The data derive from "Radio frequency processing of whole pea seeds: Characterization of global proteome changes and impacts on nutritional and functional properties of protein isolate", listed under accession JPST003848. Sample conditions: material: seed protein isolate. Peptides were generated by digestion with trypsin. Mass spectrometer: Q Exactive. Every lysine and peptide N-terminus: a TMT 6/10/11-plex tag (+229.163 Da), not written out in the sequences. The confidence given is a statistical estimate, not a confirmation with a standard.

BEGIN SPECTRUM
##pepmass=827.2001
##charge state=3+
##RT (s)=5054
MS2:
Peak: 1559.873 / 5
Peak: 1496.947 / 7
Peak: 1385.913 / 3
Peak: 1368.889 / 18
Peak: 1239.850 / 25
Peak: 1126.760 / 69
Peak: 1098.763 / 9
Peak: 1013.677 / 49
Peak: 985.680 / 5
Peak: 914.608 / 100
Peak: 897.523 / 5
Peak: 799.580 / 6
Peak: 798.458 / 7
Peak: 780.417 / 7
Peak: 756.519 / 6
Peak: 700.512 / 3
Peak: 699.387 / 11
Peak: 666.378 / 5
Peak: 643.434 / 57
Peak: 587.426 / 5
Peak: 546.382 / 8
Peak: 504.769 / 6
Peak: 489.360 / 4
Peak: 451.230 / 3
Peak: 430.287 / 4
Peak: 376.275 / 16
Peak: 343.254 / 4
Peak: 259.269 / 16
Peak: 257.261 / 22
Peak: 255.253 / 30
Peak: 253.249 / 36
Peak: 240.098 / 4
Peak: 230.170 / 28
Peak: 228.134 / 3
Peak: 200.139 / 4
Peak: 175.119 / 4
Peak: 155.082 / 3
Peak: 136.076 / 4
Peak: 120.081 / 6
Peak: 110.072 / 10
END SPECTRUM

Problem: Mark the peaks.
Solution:
  376.275 y1
  489.360 y2
  546.382 y3
  643.434 y4
  756.519 y5
  587.426 b1
  700.512 b2
  799.580 b3
  914.608 b4
  1013.677 b5
  1126.760 b6
  1239.850 b7
  1368.889 b8
  1496.947 b9
  985.680 a5
  1098.763 a6
  155.082 int PG
  200.139 int NI-28
  228.134 int NI
  230.170 whole tag

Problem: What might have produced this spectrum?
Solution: {"KIVDVLIEQNIIPGIK": "99%"}

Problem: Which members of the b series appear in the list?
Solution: b1, b2, b3, b4, b5, b6, b7, b8 and b9.

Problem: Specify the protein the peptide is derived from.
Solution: Fructose-bisphosphate aldolase 1, chloroplastic (Q01516, Pisum sativum), residues 89 to 104; the same sequence is also encoded elsewhere (other genes: 1).

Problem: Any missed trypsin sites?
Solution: 1, after K1.

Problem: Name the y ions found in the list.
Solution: y1, y2, y3, y4 and y5.